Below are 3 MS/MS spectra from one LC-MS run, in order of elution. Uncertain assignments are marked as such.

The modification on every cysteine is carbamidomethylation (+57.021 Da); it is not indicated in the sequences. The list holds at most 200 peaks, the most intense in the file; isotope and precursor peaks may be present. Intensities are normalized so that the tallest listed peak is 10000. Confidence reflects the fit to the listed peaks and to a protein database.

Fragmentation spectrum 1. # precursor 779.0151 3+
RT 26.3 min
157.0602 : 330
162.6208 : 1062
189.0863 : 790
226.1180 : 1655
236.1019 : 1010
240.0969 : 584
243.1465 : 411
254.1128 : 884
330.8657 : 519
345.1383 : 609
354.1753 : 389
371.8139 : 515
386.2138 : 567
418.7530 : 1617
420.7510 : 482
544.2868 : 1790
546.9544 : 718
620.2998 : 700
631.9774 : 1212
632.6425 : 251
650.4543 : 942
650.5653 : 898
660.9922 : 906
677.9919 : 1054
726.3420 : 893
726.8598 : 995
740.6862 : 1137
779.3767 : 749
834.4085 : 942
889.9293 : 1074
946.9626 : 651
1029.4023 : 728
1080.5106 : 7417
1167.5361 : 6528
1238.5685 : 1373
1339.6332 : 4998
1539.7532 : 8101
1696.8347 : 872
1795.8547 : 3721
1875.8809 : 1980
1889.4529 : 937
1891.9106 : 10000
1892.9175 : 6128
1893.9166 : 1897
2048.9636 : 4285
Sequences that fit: {"TSSS(ph)PQQSLTASPQSHSGTPNR": "80%", "TSS(ph)SPQQSLTASPQSHSGTPNR": "15%"}
Ion assignments for the leading candidate: 386.2138 (y3) | 544.2868 (y5) | 1080.5106 (y10) | 1167.5361 (y11) | 1238.5685 (y12) | 1339.6332 (y13) | 726.8598 (y14(2+)) | 1539.7532 (y15) | 834.4085 (y16(2+)) | 1795.8547 (y17) | 946.9626 (y18(2+)) | 189.0863 (b2) | 889.9293 (y17-NH3(2+)) | 1875.8809 (y18-NH3) | 2048.9636 (y20-H3PO4) | 345.1383 (b4-H3PO4) | 226.1180 (int. PQ) | 354.1753 (int. PQQ)

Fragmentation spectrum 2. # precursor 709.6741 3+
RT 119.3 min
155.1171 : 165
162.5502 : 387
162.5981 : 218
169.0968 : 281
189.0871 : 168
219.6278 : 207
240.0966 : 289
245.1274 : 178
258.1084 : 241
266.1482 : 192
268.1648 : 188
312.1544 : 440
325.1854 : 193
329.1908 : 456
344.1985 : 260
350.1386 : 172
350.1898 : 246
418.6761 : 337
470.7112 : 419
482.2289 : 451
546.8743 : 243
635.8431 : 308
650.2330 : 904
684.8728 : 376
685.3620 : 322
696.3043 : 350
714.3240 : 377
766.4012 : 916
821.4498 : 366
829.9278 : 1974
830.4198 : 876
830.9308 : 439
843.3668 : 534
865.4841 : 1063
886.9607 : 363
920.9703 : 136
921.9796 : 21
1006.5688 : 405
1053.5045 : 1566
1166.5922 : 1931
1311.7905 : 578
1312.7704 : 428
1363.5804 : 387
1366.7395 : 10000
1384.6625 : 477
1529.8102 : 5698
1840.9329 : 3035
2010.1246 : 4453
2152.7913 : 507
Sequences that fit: {"STS(ph)LEYPFVLPQPCRPR": "85%", "another sequence or form": "15%"}
Chemical formula: C92H144N25O29PS
Matched intensity: 49%
Stretches of unproven order: S1-T2, S3-L4, P7-Q12, P13-R17
Ion assignments: 685.3620 (y5) | 1366.7395 (y11) | 1529.8102 (y12) | 829.9278 (y13(2+)) | 189.0871 (b2) | 1840.9329 (y15-H3PO4) | 920.9703 (y15-H3PO4(2+)) | 258.1084 (b3-H3PO4) | 245.1274 (int. PF) | 344.1985 (int. PFV)

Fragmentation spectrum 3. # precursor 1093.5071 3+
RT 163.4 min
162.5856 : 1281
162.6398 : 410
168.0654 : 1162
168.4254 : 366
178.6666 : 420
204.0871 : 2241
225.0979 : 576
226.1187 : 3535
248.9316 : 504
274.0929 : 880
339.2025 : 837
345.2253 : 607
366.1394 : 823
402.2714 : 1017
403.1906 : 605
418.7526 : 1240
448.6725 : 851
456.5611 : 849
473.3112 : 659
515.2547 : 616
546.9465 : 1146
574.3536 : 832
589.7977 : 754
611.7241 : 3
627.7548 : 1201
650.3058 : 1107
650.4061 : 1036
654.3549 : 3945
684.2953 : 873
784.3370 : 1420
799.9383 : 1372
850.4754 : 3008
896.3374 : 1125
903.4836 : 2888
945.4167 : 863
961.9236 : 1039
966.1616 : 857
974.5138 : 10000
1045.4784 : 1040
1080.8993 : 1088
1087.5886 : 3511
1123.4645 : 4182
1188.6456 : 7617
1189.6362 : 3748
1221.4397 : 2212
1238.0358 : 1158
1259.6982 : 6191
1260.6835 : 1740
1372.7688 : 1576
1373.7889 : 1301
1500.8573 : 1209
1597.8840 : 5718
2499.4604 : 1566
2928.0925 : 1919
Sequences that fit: {"HSHM(ox)SSSGS(ph)INMLESPQLATLADDVTAALAK": "25%", "HSHM(ox)S(ph)SSGSINMLESPQLATLADDVTAALAK": "25%", "HSHM(ox)SS(ph)SGSINMLESPQLATLADDVTAALAK": "20%", "HSHM(ox)SSS(ph)GSINMLESPQLATLADDVTAALAK": "20%"}
Ion assignments for the leading candidate: 402.2714 (y4) | 473.3112 (y5) | 574.3536 (y6) | 903.4836 (y9) | 974.5138 (y10) | 1087.5886 (y11) | 1188.6456 (y12) | 1259.6982 (y13) | 1372.7688 (y14) | 1597.8840 (y16) | 225.0979 (b2) | 1221.4397 (b11) | 896.3374 (b9-H3PO4) | 448.6725 (b9-H3PO4(2+)) | 1123.4645 (b11-H3PO4) | 627.7548 (b12-H3PO4(2+)) | 684.2953 (b13-H3PO4(2+)) | 226.1187 (int. PQ) | 339.2025 (int. PQL)

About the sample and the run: Sample source (organism): Carassius carassius. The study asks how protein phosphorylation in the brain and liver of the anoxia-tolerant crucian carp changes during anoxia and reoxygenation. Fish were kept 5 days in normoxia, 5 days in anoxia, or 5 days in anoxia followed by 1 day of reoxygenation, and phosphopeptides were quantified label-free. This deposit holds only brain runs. Brain tissue lysed, acetone-precipitated, reduced, alkylated and trypsin-digested; phosphopeptides enriched on TiO2; nano-LC C18 50 cm, 180 min gradient; Q Exactive data-dependent top-10 HCD, label-free quantitation. Experimental condition: material: brain; extract: phosphopeptides (TiO2 enrichment). The digestion used trypsin. Instrument | Q Exactive.